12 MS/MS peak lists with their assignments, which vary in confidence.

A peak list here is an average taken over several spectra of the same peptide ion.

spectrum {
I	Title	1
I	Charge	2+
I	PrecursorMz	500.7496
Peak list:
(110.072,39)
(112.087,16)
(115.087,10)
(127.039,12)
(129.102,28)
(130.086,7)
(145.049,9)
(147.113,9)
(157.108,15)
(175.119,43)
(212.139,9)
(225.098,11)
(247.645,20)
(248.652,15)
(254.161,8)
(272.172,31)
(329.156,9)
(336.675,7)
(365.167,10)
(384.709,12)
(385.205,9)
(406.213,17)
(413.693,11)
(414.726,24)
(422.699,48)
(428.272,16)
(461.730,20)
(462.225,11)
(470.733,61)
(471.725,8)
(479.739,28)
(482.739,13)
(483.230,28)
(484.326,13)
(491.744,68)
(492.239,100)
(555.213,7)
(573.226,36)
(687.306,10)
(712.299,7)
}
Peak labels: 175.12: y1 +R, 272.17: y2 +P, 428.27: y3 +R, 336.68: y5^2 +ED, 414.73: y6^2 +R, 329.16: b3 +GDR, 573.23: b5 +ED, 365.17: b6^2 +R, 413.69: b7^2 +P, 157.11: y1-18, 254.16: y2-18, 406.21: y6-17^2, 555.21: b5-18, 712.30: b6-17, 491.74: p-18^2, 492.24: p-17^2, 112.09: Imm-R-17
Peptide: GDREDRPR
Assignment confidence: almost certain, 99%
Calculated monoisotopic mass: 999.4846 Da | Bond coverage: 5 of 7 | Stretches of unproven order: G1-D2, E4-D5

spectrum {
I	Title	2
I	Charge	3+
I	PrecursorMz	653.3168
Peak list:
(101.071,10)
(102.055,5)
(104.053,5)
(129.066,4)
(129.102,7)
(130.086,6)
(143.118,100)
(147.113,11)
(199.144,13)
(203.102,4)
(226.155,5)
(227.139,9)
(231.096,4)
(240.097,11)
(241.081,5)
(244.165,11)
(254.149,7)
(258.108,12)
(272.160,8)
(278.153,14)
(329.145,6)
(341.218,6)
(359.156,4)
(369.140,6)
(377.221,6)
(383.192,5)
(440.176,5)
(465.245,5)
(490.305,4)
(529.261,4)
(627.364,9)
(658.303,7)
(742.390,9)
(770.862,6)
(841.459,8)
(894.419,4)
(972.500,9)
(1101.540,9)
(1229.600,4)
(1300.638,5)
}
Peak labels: 147.11: y1 +K, 278.15: y2 +M, 377.22: y3 +V, 490.31: y4 +L, 627.36: y5 +H, 742.39: y6 +D, 841.46: y7 +V, 972.50: y8 +M, 1101.54: y9 +E, 1229.60: y10 +Q, 1300.64: y11 +A, 894.42: y15^2, 272.16: b2 +(+57.02)-IT, 529.26: b4 +EQ, 658.30: b5 +E, 129.10: y1-18, 130.09: y1-17, 770.86: y13-17^2, 254.15: b2-18, 383.19: b3-18, 143.12: a1, 244.17: a2, 203.10: internal TE-28, 231.10: internal TE, 240.10: internal EQ-18, 258.11: internal EQ, 329.15: internal QEA, 359.16: internal TEQ, 465.25: internal VDHL, 101.07: Imm-Q, 102.06: Imm-E, 104.05: Imm-M
Peptide: (+57.02)-ITEQEAQEMVDHLVMK
Assignment confidence: almost certain, 99%
Calculated monoisotopic mass: 1956.9285 Da | Bond coverage: 14 of 15 | Stretches of unproven order: E3-Q4

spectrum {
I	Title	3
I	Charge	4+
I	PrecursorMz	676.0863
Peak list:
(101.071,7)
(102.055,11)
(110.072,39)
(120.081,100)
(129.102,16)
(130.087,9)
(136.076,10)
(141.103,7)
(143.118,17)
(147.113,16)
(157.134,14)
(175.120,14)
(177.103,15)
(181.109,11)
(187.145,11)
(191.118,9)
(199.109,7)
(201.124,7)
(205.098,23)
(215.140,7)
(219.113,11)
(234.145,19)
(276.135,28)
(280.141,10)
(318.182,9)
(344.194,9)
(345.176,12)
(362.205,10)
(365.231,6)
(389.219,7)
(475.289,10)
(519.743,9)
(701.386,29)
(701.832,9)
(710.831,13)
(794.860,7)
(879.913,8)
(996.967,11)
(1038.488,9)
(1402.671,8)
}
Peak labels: 147.11: y1 +K, 234.15: y2 +S, 362.21: y3 +Q, 475.29: y4 +L, 701.39: y6 +PE, 318.18: b3 +LGF, 389.22: b4 +A, 879.91: b18^2, 129.10: y1-18, 130.09: y1-17, 344.19: y3-18, 345.18: y3-17, 1402.67: y13-18, 701.83: y13-18^2, 143.12: a2, 177.10: internal GF-28, 191.12: internal FA-28, 205.10: internal GF, 219.11: internal FA, 276.14: internal GFA, 280.14: internal AHA, 101.07: Imm-Q, 102.06: Imm-E, 110.07: Imm-H, 120.08: Imm-F
Peptide: LGFAIAHALDNSAPAVDGIEPELQSK plus a potassium ion in place of a proton (+37.956 Da), site not determined
Assignment confidence: highly likely, 90%

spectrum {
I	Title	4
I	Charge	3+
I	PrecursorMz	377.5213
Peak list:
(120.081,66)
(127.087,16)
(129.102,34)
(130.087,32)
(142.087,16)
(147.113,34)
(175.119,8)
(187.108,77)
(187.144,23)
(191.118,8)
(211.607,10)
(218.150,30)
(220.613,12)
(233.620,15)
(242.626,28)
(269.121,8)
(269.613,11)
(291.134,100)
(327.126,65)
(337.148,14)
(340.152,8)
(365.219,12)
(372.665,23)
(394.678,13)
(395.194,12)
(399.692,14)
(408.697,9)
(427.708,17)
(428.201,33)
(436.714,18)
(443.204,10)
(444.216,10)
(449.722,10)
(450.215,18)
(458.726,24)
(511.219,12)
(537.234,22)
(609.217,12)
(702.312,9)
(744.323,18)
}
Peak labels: 147.11: y1 +K, 218.15: y2 +A, 365.22: y3 +F, 458.73: y8^2, 129.10: y1-18, 130.09: y1-17, 399.69: y7-17^2, 449.72: y8-18^2, 450.22: y8-17^2, 187.11: a2, 120.08: Imm-F
Peptide: DVTIADLFAK with a potassium ion in place of a proton (+37.956 Da); the site is not settled
Assignment confidence: almost certain, 99%

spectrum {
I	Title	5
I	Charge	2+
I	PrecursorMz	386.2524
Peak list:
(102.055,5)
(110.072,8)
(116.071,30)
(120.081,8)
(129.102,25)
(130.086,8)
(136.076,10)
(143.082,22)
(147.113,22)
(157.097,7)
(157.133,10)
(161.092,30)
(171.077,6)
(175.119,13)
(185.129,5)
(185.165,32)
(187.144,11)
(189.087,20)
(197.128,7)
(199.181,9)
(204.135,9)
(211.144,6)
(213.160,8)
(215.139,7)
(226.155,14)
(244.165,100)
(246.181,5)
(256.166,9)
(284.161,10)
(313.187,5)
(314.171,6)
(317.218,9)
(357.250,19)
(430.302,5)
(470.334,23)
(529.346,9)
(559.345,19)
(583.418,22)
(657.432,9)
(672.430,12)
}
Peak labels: 147.11: y1 +K, 244.17: y2 +P, 357.25: y3 +L, 470.33: y4 +L, 583.42: y5 +I, 189.09: b2 +ST, 129.10: y1-18, 130.09: y1-17, 226.16: y2-18, 171.08: b2-18, 284.16: b3-18, 161.09: a2, 187.14: internal TI-28, 197.13: internal TI-18, 211.14: internal LP, 215.14: internal TI
Peptide: STILLPK
Assignment confidence: almost certain, 99%
Calculated monoisotopic mass: 770.4902 Da | Bond coverage: 5 of 6 | Stretches of unproven order: S1-T2

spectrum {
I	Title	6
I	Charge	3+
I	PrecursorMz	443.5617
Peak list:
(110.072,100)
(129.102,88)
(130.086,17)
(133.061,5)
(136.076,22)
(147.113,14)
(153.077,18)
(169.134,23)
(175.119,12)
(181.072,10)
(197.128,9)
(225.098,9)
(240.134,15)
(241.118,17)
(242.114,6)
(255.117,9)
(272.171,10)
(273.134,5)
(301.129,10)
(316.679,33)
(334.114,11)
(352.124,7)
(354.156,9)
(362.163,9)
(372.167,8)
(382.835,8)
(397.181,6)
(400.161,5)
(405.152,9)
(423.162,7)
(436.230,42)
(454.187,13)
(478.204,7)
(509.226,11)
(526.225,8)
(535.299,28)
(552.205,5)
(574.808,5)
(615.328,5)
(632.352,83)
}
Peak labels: 175.12: y1 +R, 436.23: y3 +FN, 535.30: y4 +V, 632.35: y5 +P, 316.68: y5^2, 225.10: b2 +HS, 397.18: b4 +TA, 526.23: b5 +E, 615.33: y5-17, 169.13: internal PV-28, 197.13: internal PV, 110.07: Imm-H
Peptide: HSTAEK(+43.01)PVFNR
Assignment confidence: more likely than not, 80%
Also possible: (+43.01)-HSTAEKPVFNR [less likely, 15%]

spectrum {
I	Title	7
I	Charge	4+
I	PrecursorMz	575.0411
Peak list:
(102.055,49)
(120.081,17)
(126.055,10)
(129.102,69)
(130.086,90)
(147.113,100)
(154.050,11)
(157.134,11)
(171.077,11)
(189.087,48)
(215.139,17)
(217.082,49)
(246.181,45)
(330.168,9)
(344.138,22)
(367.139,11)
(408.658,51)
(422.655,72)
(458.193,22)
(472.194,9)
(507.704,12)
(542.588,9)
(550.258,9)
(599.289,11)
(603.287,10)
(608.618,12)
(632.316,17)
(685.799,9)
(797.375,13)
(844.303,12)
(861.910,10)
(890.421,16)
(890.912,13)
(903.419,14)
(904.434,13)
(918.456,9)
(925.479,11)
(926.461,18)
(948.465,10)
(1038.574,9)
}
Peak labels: 147.11: y1 +K, 246.18: y2 +V, 217.08: b2 +SE, 330.17: b3 +L, 861.91: b15^2, 129.10: y1-18, 130.09: y1-17, 903.42: b16-18^2, 189.09: a2, 102.06: Imm-E, 120.08: Imm-F
Peptide: SELEAFEVALENVRPTVEVK, carrying a potassium ion in place of a proton (+37.956 Da) at an undetermined site
Assignment confidence: highly likely, 90%

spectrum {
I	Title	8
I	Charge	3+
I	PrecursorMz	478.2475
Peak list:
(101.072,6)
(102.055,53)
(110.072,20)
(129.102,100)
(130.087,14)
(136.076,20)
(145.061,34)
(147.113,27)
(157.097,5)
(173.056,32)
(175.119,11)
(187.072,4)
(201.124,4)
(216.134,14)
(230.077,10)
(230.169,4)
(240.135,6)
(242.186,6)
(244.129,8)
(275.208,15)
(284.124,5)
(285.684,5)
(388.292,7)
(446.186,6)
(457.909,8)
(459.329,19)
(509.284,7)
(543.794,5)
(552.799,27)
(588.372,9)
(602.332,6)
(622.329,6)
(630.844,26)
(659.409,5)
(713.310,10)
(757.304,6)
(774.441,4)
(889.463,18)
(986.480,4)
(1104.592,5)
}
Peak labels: 147.11: y1 +K, 275.21: y2 +K, 388.29: y3 +L, 459.33: y4 +A, 230.17: y4^2, 588.37: y5 +E, 659.41: y6 +A, 774.44: y7 +D, 889.46: y8 +D, 509.28: y9^2 +K, 1104.59: y10 +S, 552.80: y10^2, 602.33: y11^2 +V, 630.84: y12^2 +G, 173.06: b1 +(+43.01)-E, 230.08: b2 +G, 129.10: y1-18, 130.09: y1-17, 285.68: y5-18^2, 543.79: y10-18^2, 622.33: y12-17^2, 757.30: b7-17, 145.06: a1, 157.10: internal GV, 187.07: internal DA, 216.13: internal SK, 242.19: internal LK, 244.13: internal KD, 446.19: internal SKDD, 102.06: Imm-E
Peptide: (+43.01)-EGVSKDDAEALKK
Assignment confidence: almost certain, 99%
Calculated monoisotopic mass: 1431.7205 Da | Bond coverage: 12 of 12 | Stretches of unproven order: none

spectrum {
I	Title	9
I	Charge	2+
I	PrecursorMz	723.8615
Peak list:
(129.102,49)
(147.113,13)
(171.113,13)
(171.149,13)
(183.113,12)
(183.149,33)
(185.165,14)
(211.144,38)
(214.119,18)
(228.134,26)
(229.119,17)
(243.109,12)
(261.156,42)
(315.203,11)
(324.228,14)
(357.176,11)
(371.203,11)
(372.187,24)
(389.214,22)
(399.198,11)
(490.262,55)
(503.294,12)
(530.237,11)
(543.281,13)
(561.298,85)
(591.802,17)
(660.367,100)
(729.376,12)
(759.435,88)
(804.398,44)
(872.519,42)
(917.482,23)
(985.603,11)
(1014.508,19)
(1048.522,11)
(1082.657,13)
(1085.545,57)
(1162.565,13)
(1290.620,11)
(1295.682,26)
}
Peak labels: 503.29: y4, 804.40: y6 +WD, 917.48: y7 +I, 1048.52: y8 +M, 1162.57: y9 +N, 1290.62: y11 +GA, 214.12: b2 +(+43.01)-IG, 399.20: b4 +AN, 530.24: b5 +M, 129.10: a1, 371.20: a4
Peptide: (+43.01)-IGANMIWDAEKR
Assignment confidence: almost certain, 99%
Calculated monoisotopic mass: 1445.7085 Da | Bond coverage: 7 of 11 | Stretches of unproven order: W7-D8, A9-R12

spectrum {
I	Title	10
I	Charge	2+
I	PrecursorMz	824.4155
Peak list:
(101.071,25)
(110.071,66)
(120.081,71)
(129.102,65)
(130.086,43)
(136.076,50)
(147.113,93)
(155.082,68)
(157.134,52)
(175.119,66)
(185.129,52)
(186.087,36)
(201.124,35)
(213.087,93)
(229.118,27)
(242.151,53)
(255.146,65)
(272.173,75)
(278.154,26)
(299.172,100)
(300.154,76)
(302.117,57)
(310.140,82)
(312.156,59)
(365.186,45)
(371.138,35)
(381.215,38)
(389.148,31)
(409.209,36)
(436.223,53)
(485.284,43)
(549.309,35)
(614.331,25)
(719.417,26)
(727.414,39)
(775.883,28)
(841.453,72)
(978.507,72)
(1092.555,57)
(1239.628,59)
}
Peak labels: 175.12: y1 +R, 272.17: y2 +P, 485.28: y4 +NV, 614.33: y5 +E, 727.41: y6 +L, 841.45: y7 +N, 978.51: y8 +H, 1092.56: y9 +N, 1239.63: y10 +F, 775.88: y13^2 +PDV, 310.14: b3 +PPD, 409.21: b4 +V, 255.15: y2-17, 381.22: a4, 213.09: internal PD, 312.16: internal PDV, 110.07: Imm-H, 120.08: Imm-F
Peptide: PPDVFNHNLENVPR
Assignment confidence: almost certain, 99%
Calculated monoisotopic mass: 1646.8165 Da | Bond coverage: 11 of 13 | Stretches of unproven order: P2-D3, N11-V12

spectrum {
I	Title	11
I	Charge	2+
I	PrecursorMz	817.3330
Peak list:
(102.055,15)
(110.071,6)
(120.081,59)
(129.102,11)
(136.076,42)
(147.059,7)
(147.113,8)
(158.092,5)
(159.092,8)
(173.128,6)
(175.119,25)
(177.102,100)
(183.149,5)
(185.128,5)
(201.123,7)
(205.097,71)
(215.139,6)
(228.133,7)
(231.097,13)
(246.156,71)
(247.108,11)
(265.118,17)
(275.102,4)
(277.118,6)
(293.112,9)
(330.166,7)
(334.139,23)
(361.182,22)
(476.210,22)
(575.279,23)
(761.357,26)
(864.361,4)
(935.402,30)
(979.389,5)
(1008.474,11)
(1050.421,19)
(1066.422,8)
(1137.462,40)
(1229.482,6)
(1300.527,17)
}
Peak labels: 175.12: y1 +R, 246.16: y2 +A, 361.18: y3 +D, 476.21: y4 +D, 575.28: y5 +V, 761.36: y6 +W, 935.40: y7 +C(+71.04), 1050.42: y8 +D, 1137.46: y9 +S, 1300.53: y10 +Y, 205.10: b2 +GF, 334.14: b3 +E, 158.09: y1-17, 177.10: a2, 265.12: internal EY-28, 275.10: internal EY-18, 277.12: internal FE, 293.11: internal EY, 102.06: Imm-E, 120.08: Imm-F, 136.08: Imm-Y, 159.09: Imm-W
Peptide: GFEYSDC(+71.04)WVDDAR
Assignment confidence: almost certain, 99%
Calculated monoisotopic mass: 1632.6515 Da | Bond coverage: 11 of 12 | Stretches of unproven order: G1-F2

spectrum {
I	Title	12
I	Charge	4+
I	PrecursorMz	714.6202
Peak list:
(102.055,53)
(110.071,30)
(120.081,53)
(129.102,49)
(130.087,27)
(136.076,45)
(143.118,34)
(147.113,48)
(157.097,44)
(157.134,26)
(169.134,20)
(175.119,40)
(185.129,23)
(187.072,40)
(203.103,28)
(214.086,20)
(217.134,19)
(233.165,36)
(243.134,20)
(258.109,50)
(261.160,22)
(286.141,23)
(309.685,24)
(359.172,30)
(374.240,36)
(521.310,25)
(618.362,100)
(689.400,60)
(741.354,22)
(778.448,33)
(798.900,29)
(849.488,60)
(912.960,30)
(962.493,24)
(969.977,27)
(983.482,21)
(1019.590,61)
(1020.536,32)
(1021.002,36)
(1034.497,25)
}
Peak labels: 147.11: y1 +K, 374.24: y4 +GGI, 521.31: y5 +F, 261.16: y5^2, 618.36: y6 +P, 309.69: y6^2, 689.40: y7 +A, 912.96: y18^2, 157.10: b2 +VG, 286.14: b3 +E, 130.09: y1-17, 129.10: a2, 157.13: internal AL-28, 185.13: internal AL, 187.07: internal GE, 243.13: internal LE, 258.11: internal GEA, 359.17: internal PFGG, 102.06: Imm-E, 120.08: Imm-F, 136.08: Imm-Y
Peptide: VGEALEYGIVGINTGIISNEVAPFGGIK plus a potassium ion in place of a proton (+37.956 Da), site not determined
Assignment confidence: highly likely, 90%

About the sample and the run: The sample was taken from Escherichia coli. Method used for fragmentation: HCD.